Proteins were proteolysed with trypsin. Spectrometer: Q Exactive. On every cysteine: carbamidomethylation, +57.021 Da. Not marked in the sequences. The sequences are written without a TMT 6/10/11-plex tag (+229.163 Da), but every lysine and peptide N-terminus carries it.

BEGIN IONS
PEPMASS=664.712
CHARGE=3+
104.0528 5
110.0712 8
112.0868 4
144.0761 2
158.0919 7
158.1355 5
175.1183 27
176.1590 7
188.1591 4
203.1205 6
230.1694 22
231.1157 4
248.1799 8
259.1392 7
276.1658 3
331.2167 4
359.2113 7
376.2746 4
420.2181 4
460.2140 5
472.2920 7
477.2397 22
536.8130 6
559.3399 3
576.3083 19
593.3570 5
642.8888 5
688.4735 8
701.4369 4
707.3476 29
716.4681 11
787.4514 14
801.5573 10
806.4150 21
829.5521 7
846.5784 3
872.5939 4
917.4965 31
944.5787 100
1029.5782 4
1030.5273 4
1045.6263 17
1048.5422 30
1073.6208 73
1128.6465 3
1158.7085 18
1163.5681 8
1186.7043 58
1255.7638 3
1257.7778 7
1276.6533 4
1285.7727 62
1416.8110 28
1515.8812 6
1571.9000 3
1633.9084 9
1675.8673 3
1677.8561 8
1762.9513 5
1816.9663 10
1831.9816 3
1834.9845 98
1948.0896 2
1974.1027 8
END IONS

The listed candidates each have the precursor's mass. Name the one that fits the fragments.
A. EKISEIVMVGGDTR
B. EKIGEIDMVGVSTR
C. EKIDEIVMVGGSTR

The peptide is EKIDEIVMVGGSTR (C).

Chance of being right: 99%
Ions assigned:
175.1183: y1
276.1658: y2
420.2181: y4
477.2397: y5
576.3083: y6
707.3476: y7
806.4150: y8
1048.5422: y10
1163.5681: y11
1276.6533: y12
1633.9084: y13
359.2113: b1
716.4681: b2
829.5521: b3
944.5787: b4
1073.6208: b5
1186.7043: b6
1285.7727: b7
1416.8110: b8
1515.8812: b9
158.0919: y1-NH3
259.1392: y2-NH3
460.2140: y5-NH3
1030.5273: y10-H2O
331.2167: a1
688.4735: a2
801.5573: a3
1045.6263: a5
1158.7085: a6
1257.7778: a7
203.1205: internal VM-CO
231.1157: internal VM
104.0528: immonium M
112.0868: immonium R-NH3
230.1694: intact tag